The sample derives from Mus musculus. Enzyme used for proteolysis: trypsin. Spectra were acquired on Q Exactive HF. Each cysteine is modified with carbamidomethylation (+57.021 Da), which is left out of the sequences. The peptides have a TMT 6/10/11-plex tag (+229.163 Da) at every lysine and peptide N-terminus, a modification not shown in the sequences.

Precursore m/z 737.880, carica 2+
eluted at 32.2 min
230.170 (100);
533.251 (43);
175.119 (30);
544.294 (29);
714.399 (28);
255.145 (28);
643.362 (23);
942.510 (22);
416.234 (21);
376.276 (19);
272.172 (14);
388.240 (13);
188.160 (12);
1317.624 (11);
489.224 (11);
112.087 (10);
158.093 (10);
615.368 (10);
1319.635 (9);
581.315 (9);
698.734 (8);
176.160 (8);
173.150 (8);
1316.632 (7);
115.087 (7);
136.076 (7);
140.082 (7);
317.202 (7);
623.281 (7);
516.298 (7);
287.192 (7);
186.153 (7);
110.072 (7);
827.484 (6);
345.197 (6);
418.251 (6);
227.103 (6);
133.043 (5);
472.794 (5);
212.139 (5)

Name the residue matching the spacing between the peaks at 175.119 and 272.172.
Gap: 97.053 | Match: proline (P) | Residue mass: 97.053

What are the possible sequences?
1. GEQVALDCTPR: near certain

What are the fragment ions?
112.087 R-NH3 immonium; 133.043 C(cam) immonium; 158.093 y1-NH3; 175.119 y1; 230.170 intact tag; 255.145 y2-NH3; 272.172 y2; 287.192 b1; 388.240 a2; 416.234 b2; 516.298 a3; 533.251 y4; 544.294 b3; 615.368 a4; 643.362 b4; 714.399 b5; 827.484 b6; 942.510 b7

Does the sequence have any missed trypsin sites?
There are none.